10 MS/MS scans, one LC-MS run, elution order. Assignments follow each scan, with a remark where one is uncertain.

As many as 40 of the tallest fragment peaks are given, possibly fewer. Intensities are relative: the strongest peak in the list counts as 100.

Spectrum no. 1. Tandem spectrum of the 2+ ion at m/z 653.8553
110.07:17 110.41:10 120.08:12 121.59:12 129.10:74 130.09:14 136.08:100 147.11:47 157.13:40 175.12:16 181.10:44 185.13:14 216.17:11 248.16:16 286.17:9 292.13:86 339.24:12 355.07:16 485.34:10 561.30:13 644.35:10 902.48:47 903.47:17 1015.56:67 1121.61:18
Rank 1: YQISSNEPLKK 85%
Precursor mass error: +2.4 ppm; Share of listed intensity explained: 62%
Fragment ions:
110.07 17 unassigned
110.41 10 unassigned
120.08 12 unassigned
121.59 12 unassigned
129.10 74 y1-H2O
130.09 14 y1-NH3
136.08 100 Y immonium
147.11 47 y1
157.13 40 unassigned
175.12 16 unassigned
181.10 44 unassigned
185.13 14 unassigned
216.17 11 unassigned
248.16 16 unassigned
286.17 9 unassigned
292.13 86 b2
339.24 12 PLK internal
355.07 16 unassigned
485.34 10 y4
561.30 13 unassigned
644.35 10 unassigned
902.48 47 y8
903.47 17 unassigned
1015.56 67 y9
1121.61 18 unassigned

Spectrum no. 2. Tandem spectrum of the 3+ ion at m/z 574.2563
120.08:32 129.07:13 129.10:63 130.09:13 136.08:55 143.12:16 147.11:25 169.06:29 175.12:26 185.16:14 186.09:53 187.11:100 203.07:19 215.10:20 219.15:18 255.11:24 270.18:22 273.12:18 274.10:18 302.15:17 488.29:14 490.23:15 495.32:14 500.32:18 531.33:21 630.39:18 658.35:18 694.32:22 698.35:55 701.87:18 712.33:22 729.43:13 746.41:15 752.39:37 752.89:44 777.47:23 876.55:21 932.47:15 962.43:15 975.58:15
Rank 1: none found

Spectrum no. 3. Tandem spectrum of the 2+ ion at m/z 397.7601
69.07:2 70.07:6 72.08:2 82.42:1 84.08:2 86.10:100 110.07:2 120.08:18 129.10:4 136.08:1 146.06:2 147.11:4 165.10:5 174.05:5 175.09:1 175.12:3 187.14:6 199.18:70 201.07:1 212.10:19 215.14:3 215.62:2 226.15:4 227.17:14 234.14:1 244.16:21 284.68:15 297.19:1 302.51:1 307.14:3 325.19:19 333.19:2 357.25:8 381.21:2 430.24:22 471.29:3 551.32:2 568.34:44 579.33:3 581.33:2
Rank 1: IIPNLPK 85%
Precursor mass error: -0.7 ppm; Share of listed intensity explained: 78%
Fragment ions:
69.07 2 unassigned
70.07 6 P immonium
72.08 2 unassigned
82.42 1 unassigned
84.08 2 K-NH3 immonium
86.10 100 L/I immonium
110.07 2 unassigned
120.08 18 unassigned
129.10 4 y1-H2O
136.08 1 unassigned
146.06 2 unassigned
147.11 4 y1
165.10 5 unassigned
174.05 5 unassigned
175.09 1 unassigned
175.12 3 unassigned
187.14 6 unassigned
199.18 70 a2
201.07 1 unassigned
212.10 19 PN internal
215.14 3 unassigned
215.62 2 unassigned
226.15 4 y2-H2O
227.17 14 b2
234.14 1 unassigned
244.16 21 y2
284.68 15 y5²⁺
297.19 1 unassigned
302.51 1 unassigned
307.14 3 unassigned
325.19 19 IPN internal
333.19 2 unassigned
357.25 8 y3
381.21 2 unassigned
430.24 22 unassigned
471.29 3 y4
551.32 2 y5-NH3
568.34 44 y5
579.33 3 unassigned
581.33 2 unassigned

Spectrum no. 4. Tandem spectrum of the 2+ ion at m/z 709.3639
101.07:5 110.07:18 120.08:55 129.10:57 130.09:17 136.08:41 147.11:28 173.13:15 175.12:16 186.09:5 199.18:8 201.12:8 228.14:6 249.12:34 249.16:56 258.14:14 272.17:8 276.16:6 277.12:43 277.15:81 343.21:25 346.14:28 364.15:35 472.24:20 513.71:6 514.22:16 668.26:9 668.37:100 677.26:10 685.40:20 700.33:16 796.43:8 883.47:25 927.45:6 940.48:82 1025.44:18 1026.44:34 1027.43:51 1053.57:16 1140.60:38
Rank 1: not identified

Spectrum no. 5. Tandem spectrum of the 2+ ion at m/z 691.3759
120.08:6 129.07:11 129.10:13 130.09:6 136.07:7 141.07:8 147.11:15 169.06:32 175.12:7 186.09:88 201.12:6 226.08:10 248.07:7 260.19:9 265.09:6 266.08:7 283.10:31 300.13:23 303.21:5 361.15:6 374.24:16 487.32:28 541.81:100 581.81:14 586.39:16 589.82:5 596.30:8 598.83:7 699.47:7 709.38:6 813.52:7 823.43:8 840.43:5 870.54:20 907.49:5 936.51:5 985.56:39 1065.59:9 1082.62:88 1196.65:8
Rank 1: none found

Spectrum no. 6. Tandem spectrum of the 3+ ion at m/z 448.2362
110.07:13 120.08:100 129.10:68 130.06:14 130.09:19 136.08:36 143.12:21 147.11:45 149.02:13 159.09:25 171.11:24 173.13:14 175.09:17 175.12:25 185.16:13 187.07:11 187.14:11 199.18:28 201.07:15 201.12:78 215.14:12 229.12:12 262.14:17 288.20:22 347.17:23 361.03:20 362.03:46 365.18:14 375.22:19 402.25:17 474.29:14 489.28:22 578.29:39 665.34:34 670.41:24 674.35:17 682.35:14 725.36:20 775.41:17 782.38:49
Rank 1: not identified

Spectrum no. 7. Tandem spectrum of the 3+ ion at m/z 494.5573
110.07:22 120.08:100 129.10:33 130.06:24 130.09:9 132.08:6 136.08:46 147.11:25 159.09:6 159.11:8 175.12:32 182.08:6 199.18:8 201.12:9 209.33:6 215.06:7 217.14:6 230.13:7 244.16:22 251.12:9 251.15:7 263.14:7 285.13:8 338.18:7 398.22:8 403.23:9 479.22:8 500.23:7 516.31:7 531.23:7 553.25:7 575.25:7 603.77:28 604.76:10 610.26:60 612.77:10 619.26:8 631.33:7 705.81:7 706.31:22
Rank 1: unassigned

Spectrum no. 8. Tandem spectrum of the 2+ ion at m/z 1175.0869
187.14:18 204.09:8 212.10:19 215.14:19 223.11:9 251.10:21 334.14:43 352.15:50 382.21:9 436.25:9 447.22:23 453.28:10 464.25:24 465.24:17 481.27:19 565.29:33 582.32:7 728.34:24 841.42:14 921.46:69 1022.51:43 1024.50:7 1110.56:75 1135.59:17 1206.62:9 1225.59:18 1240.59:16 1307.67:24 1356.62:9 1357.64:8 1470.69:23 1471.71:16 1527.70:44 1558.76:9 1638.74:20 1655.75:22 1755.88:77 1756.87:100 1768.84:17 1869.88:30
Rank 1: unknown

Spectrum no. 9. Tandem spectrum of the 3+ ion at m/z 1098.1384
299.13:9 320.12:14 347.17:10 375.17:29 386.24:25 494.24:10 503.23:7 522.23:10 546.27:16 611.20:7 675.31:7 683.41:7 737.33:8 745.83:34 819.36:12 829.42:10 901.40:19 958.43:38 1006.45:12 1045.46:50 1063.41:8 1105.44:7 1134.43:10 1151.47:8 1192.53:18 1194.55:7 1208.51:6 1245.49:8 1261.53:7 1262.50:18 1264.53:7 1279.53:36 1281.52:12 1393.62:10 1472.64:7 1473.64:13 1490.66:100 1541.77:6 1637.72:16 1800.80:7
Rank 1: unidentified

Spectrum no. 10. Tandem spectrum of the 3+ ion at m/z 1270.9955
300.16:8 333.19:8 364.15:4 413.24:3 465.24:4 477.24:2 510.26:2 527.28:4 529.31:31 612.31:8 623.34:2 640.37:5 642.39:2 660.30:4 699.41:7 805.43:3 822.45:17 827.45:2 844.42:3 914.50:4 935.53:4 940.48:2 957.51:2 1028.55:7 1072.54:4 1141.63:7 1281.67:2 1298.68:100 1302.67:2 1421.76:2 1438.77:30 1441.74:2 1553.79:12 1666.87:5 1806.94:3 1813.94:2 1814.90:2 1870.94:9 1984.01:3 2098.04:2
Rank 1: no confident match

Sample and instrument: organism=Nasonia vitripennis. Enzymatic digestion was performed using trypsin. The mass spectrometer was Q Exactive HF.